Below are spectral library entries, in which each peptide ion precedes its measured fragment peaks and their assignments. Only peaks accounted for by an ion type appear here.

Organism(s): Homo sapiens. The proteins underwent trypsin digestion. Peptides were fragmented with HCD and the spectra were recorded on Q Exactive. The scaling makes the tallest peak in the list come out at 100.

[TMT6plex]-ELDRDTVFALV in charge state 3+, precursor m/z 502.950
120.081=37 imm(F)
230.170=15 intact tag
231.171=9 y2
359.212=8 b1
429.729=28 b5²⁺
480.253=31 b6²⁺
520.783=7 b7-H2O²⁺
529.788=36 b7²⁺
587.325=22 b3
603.322=100 b8²⁺
638.840=32 b9²⁺
841.423=11 b5-NH3
942.473=10 b6-NH3
1041.539=9 b7-NH3
1058.567=12 b7
1177.639=8 a8
1205.636=9 b8
Certainty: secure, 99%

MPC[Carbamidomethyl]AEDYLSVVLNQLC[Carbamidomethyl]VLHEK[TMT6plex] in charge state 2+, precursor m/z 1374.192
133.043=13 imm(C(cam))
201.106=10 a2
230.096=14 PC[Carbamidomethyl]-CO internal
230.171=24 intact tag
232.075=9 C[Carbamidomethyl]A internal
258.091=52 PC[Carbamidomethyl] internal
329.128=42 PC[Carbamidomethyl]A internal
356.194=9 LNQ internal
361.118=10 C[Carbamidomethyl]AE internal
376.276=49 y1
389.132=32 b3
458.171=62 PC[Carbamidomethyl]AE internal
460.169=18 b4
476.145=13 C[Carbamidomethyl]AED internal
505.319=51 y2
573.198=68 PC[Carbamidomethyl]AED internal
589.213=13 b5
642.379=100 y3
686.230=8 b6-H2O
704.239=28 b6
736.262=18 PC[Carbamidomethyl]AEDY internal
755.463=54 y4
839.309=12 a7
854.531=14 y5
867.302=9 b7
1014.562=28 y6
1127.646=20 y7
1238.682=7 y8-NH3
1255.704=9 y8
1369.750=23 y9
1482.835=25 y10
1581.901=18 y11
1768.003=19 y13
Certainty: secure, 99%

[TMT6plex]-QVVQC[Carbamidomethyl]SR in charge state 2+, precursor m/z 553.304
133.043=22 imm(C(cam))
158.092=44 y1-NH3
175.119=82 y1
230.170=100 intact tag
245.124=21 y2-NH3
262.151=19 y2
330.234=39 a1
358.229=91 b1
405.155=37 y3-NH3
457.297=94 b2
533.214=17 y4-NH3
544.299=19 parent-H2O²⁺
544.789=32 parent-NH3²⁺
556.366=93 b3
649.309=29 y5
684.425=60 b4
748.379=47 y6
Certainty: secure, 99%

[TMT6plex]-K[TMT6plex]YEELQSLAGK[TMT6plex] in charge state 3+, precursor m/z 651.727
230.170=71 intact tag
294.218=7 b1²⁺
376.275=30 y1
433.297=63 y2
440.270=44 b3²⁺
504.334=84 y3
504.792=100 b4²⁺
561.333=39 b5²⁺
587.428=10 b1
617.418=25 y4
625.363=72 b6²⁺
646.051=12 parent-NH3³⁺
659.874=35 b7-H2O²⁺
668.879=36 b7²⁺
704.450=51 y5
716.417=9 b8-H2O²⁺
725.421=11 b8²⁺
815.483=12 y6-NH3
832.509=16 y6
879.537=8 b3
945.595=7 y7
980.582=8 a4
1008.576=23 b4
1074.633=8 y8
1121.658=12 b5
1249.714=8 b6
Certainty: secure, 99%

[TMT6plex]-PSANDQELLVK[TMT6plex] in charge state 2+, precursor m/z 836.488
230.170=100 intact tag
376.276=69 y1
386.259=4 a2
414.254=18 b2
457.297=11 a3
475.344=39 y2
485.291=16 b3
588.429=24 y3
599.334=8 b4
701.514=15 y4
714.362=67 b5
827.482=9 parent-H2O²⁺
827.974=27 parent-NH3²⁺
830.557=10 y5
842.421=12 b6
941.588=10 y6-NH3
943.466=10 a7
958.611=17 y6
971.463=40 b7
1056.550=5 a8
1084.548=38 b8
1197.630=32 b9
1296.703=19 b10
Certainty: secure, 99%

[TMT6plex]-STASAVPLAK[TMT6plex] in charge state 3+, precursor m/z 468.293
183.149=41 PL-CO internal
211.144=12 PL internal
230.170=35 intact tag
317.202=6 b1
329.228=9 y4²⁺
376.275=55 y1
418.250=11 b2
447.313=100 y2
461.292=6 a3
489.286=21 b3
548.323=10 a4
558.308=37 b4-H2O
560.397=48 y3
576.319=78 b4
619.360=26 a5
629.345=19 b5-H2O
647.356=82 b5
657.450=54 y4
718.430=6 a6
746.424=18 b6
Certainty: secure, 99%